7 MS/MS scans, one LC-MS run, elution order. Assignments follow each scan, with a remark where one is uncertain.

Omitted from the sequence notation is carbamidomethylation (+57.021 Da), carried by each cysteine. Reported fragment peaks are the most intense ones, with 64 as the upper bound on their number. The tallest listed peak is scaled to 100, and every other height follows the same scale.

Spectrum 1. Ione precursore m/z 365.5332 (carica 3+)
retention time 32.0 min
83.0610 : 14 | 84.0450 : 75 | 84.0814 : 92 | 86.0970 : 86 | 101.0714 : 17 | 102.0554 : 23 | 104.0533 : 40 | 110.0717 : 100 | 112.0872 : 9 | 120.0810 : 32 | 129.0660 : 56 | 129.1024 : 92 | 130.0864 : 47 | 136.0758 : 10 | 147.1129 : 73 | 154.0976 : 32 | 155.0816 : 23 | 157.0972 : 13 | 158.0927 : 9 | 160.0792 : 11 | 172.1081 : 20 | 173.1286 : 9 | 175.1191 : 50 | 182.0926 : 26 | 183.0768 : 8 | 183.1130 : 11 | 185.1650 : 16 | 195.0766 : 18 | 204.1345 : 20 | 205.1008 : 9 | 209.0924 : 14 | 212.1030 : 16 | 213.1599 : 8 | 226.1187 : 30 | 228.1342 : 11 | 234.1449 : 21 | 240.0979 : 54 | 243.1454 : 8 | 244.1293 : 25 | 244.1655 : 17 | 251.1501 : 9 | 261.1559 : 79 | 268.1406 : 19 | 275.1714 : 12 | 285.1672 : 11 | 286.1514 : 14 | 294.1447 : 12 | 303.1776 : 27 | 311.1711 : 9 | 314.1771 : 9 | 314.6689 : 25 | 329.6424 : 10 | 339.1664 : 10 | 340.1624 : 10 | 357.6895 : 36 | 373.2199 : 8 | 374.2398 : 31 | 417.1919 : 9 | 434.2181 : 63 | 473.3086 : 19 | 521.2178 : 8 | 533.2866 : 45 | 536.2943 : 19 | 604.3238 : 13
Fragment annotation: y1 at 147.1129 | y2 at 204.1345 | y3 at 275.1714 | b2 at 285.1672 | b5 at 536.2943 | y1-H2O at 129.1024 | y1-NH3 at 130.0864 | b2-NH3 at 268.1406 | a1 at 101.0714 | immonium Q-NH3 at 84.0450 | immonium K-NH3 at 84.0814 | immonium H at 110.0717 | immonium R-NH3 at 112.0872 | immonium F at 120.0810
Likeliest peptide: QRPPGHFAGK
Confidence: 0.85
Other contenders: none
Modified residues: none | Explained intensity: 35% | Source protein: UDP-N-acetylenolpyruvoylglucosamine reductase (murB, P61431) | Position in protein: 229-238

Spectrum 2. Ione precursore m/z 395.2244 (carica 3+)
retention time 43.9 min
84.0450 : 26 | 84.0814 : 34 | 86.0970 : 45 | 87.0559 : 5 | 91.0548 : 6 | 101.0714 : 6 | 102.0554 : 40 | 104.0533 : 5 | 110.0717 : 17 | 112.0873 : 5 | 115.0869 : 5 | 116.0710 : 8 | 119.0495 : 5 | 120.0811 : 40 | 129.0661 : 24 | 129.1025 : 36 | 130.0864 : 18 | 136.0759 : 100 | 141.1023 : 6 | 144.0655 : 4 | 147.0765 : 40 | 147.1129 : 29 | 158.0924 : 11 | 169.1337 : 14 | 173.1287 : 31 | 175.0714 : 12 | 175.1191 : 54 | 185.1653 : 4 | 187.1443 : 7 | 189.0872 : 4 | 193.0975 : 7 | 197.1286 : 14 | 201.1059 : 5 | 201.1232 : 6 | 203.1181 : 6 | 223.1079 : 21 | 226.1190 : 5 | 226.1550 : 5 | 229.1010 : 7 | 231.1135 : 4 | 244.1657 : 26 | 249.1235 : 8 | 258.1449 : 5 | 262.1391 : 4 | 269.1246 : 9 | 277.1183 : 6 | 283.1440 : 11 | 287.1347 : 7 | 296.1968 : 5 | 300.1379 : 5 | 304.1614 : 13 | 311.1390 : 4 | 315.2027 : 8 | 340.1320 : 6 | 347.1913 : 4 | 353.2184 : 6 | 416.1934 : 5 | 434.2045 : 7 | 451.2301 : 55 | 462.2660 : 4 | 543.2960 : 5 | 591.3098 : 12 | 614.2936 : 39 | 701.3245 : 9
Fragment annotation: y1 at 147.1129 | y2 at 244.1657 | y3 at 315.2027 | y5 at 543.2960 | y1-H2O at 129.1025 | y1-NH3 at 130.0864 | y2-H2O at 226.1550 | immonium E-H2O at 84.0450 | immonium K-NH3 at 84.0814 | immonium E at 102.0554 | immonium M at 104.0533
Likeliest peptide: SKPVVEPMAPK via the M+1 peak
Confidence: 0.80
Other contenders: none

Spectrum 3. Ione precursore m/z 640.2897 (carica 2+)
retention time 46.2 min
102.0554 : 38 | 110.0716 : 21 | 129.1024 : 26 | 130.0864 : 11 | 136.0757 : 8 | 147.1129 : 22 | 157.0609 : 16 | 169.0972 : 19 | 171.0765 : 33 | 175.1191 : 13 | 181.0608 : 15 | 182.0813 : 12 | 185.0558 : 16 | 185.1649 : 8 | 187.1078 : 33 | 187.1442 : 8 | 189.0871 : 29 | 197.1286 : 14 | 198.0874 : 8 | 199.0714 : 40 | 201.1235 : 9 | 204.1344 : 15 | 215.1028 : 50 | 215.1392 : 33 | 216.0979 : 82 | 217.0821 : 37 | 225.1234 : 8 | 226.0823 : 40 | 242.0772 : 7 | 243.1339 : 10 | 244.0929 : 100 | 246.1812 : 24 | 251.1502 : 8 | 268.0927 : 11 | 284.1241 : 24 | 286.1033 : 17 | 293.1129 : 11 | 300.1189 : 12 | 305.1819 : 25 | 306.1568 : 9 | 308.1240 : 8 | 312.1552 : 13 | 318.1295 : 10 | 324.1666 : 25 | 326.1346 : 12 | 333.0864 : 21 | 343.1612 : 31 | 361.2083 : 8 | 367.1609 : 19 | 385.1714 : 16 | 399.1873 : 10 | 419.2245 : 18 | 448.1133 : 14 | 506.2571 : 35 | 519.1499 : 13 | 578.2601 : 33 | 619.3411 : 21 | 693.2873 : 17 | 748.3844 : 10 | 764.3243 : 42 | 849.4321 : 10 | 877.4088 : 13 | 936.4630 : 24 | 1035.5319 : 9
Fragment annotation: y1 at 147.1129 | y2 at 246.1812 | y3 at 361.2083 | y5 at 578.2601 | y6 at 693.2873 | y7 at 764.3243 | y8 at 877.4088 | b2 at 215.1028 | y1-H2O at 129.1024 | y1-NH3 at 130.0864 | b3-H2O at 284.1241 | b4-H2O at 385.1714 | a2 at 187.1078 | internal ADG at 244.0929 | internal DGC at 333.0864 | internal DGCD at 448.1133
Likeliest peptide: VDSTIADGCDVK
Confidence: 0.90
Other contenders: none
Modified residues: only the fixed ones | Explained intensity: 34%

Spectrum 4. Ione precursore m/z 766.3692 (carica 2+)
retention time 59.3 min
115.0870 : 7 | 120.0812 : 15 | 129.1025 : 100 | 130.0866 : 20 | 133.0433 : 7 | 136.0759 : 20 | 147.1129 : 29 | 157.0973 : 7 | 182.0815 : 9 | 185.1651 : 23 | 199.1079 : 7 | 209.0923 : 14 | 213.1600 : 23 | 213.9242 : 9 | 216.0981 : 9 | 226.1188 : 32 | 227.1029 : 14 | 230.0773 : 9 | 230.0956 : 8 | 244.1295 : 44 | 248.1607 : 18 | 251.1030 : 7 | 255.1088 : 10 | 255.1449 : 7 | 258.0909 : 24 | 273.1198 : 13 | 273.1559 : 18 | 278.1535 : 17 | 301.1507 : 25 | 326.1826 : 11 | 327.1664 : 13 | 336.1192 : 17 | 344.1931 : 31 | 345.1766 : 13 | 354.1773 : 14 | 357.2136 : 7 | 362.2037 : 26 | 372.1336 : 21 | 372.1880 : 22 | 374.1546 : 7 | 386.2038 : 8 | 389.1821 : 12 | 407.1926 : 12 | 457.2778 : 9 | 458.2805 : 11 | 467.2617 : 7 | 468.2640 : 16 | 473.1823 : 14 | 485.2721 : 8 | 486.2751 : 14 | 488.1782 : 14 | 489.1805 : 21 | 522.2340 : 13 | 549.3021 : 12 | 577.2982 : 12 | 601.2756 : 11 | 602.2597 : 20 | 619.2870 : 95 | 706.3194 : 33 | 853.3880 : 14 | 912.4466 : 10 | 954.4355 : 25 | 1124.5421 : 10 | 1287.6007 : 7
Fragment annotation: y1 at 147.1129 | y2 at 248.1607 | y3 at 362.2037 | y4 at 522.2340 | y5 at 619.2870 | y6 at 706.3194 | y7 at 853.3880 | y8 at 954.4355 | y10 at 1124.5421 | y11 at 1287.6007 | b2 at 244.1295 | b3 at 407.1926 | b5 at 577.2982 | b8 at 912.4466 | y1-H2O at 129.1025 | y1-NH3 at 130.0866 | y3-H2O at 344.1931 | y3-NH3 at 345.1766 | y5-H2O at 601.2756 | y5-NH3 at 602.2597 | b2-H2O at 226.1188 | b2-NH3 at 227.1029 | b3-H2O at 389.1821 | a5 at 549.3021 | internal NT at 216.0981 | internal PC-CO at 230.0956 | internal PC at 258.0909 | internal DYG at 336.1192 | internal PCN at 372.1336 | internal PCNT at 473.1823 | immonium F at 120.0812 | immonium C(cam) at 133.0433 | immonium Y at 136.0759
Likeliest peptide: KDYGLTFSPCNTK via the M+1 peak
Confidence: 0.99
Other contenders: none
Modified residues: only the fixed ones | Explained intensity: 66% | Source protein: Aerobic glycerol-3-phosphate dehydrogenase (glpD, Q99UH2) | Position in protein: 396-408

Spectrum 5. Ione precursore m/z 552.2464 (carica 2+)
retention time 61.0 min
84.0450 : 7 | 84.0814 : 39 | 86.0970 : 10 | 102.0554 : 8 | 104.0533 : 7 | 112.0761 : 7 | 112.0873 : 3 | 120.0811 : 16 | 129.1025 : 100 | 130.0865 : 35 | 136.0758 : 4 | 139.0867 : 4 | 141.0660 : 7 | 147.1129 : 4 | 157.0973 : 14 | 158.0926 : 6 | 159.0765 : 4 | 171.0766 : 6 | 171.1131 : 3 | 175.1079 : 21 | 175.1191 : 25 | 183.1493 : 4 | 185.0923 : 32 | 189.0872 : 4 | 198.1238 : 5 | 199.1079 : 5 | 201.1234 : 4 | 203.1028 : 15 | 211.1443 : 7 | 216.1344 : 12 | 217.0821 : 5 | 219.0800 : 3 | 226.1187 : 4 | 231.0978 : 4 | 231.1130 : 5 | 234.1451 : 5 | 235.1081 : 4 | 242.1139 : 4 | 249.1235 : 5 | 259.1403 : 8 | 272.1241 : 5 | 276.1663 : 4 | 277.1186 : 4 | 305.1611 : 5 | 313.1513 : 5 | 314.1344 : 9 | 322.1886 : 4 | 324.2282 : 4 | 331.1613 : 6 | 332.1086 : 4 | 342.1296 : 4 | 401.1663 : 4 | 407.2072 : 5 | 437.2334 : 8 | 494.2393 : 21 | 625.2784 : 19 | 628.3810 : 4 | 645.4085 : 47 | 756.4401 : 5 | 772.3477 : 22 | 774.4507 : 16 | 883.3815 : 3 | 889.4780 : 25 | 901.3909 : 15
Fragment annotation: y1 at 175.1191 | y2 at 276.1663 | y3 at 407.2072 | y4 at 494.2393 | y5 at 625.2784 | y6 at 772.3477 | y7 at 901.3909 | b2 at 203.1028 | y1-NH3 at 158.0926 | y2-NH3 at 259.1403 | y7-H2O at 883.3815 | b2-H2O at 185.0923 | b3-H2O at 314.1344 | a2 at 175.1079 | immonium E-H2O at 84.0450 | immonium E at 102.0554 | immonium M at 104.0533 | immonium R-NH3 at 112.0873 | immonium F at 120.0811
Likeliest peptide: TTEFMSMTR
Confidence: 0.99
Other contenders: none
Modified residues: none | Explained intensity: 35%

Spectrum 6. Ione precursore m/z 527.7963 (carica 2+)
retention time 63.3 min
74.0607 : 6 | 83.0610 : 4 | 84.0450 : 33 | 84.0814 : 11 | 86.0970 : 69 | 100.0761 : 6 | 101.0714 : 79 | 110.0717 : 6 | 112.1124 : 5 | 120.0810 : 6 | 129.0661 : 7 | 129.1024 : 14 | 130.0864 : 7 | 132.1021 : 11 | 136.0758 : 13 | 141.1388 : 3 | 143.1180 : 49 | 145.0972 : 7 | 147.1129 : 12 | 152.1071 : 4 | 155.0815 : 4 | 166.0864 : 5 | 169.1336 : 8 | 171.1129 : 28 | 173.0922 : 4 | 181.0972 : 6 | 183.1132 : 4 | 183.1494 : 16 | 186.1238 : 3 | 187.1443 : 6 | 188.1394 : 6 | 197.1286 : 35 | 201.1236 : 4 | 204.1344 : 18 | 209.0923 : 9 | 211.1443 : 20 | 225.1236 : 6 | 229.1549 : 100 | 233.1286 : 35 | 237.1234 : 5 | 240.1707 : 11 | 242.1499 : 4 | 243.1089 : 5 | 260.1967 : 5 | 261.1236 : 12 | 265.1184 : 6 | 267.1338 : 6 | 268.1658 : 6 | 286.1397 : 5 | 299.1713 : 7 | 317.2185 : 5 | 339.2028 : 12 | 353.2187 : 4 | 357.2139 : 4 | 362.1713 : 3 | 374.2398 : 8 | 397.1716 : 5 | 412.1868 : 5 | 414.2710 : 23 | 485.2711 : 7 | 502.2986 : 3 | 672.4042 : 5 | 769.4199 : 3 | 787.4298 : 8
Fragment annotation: y1 at 147.1129 | y2 at 260.1967 | y3 at 374.2398 | y4 at 502.2986 | y6 at 672.4042 | y7 at 787.4298 | b2 at 155.0815 | b3 at 268.1658 | y1-H2O at 129.1024 | y1-NH3 at 130.0864 | y3-NH3 at 357.2139 | y4-NH3 at 485.2711 | y7-H2O at 769.4199 | a3 at 240.1707 | immonium Q-NH3 at 84.0450 | immonium K-NH3 at 84.0814 | immonium L/I at 86.0970 | immonium Q at 101.0714
Likeliest peptide: AT(-18.01)IDGLQNLK
Confidence: 0.35
Other contenders: ATID(-18.01)GLQNLK [0.30]

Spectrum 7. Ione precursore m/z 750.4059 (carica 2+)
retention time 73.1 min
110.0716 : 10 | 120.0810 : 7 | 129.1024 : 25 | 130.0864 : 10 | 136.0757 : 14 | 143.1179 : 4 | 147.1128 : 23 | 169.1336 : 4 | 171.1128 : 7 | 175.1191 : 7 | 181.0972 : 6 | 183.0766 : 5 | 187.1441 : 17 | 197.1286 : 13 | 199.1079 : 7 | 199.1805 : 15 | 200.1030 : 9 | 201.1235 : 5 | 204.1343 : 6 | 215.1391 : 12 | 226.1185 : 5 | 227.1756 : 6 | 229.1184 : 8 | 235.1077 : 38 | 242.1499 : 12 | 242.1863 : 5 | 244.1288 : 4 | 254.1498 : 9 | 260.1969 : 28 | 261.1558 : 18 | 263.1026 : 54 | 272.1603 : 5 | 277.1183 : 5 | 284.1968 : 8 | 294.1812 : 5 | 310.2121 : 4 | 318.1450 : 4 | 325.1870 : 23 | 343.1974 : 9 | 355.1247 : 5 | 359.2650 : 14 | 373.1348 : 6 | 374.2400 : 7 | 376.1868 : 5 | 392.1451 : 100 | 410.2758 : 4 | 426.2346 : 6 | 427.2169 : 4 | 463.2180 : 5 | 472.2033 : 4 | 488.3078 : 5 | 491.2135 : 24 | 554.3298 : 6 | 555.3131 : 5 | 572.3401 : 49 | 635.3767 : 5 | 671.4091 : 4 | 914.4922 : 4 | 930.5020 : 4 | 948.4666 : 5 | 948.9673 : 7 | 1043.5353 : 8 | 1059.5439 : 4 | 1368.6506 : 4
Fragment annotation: y1 at 147.1128 | y2 at 261.1558 | y3 at 374.2400 | y5 at 572.3401 | y6 at 671.4091 | y8 at 914.4922 | y9 at 1043.5353 | b3 at 242.1499 | b4 at 343.1974 | y1-H2O at 129.1024 | y1-NH3 at 130.0864 | y2-NH3 at 244.1288 | y5-H2O at 554.3298 | y5-NH3 at 555.3131 | b4-H2O at 325.1870 | internal GLT-H2O at 254.1498 | internal GLT at 272.1603 | internal EEN-H2O at 355.1247 | internal EEN at 373.1348 | internal PTIN at 426.2346 | internal EENV at 472.2033
Likeliest peptide: AGLTIEENVPTINK via the M+1 peak
Confidence: 0.90
Other contenders: none
Modified residues: none | Explained intensity: 32%

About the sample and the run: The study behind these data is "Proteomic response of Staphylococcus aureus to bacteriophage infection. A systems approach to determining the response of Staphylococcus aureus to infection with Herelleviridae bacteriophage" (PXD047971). The sample was prepared from Staphylococcus aureus. The study asks how a phage-resistant clinical Staphylococcus aureus strain of sequence type 239 responds to infection with a Herelleviridae phage. Exponential cultures were either infected with phage vB_SauM-515A1 at MOI 10 or left uninfected for 30 min, in three biological replicates, and analysed by proteomics alongside transcriptomics. Cells were lysed with lysostaphin and deoxycholate, reduced with TCEP, alkylated with chloroacetamide, precipitated with chloroform-methanol, digested with trypsin and desalted on C18. Analysis was by nanoLC reversed-phase C18 on a Q Exactive HF-X with nano-ESI. The sample: strain: SA191REV (sequence type 239); material: cells; medium: LB. Peptides were generated by digestion with trypsin.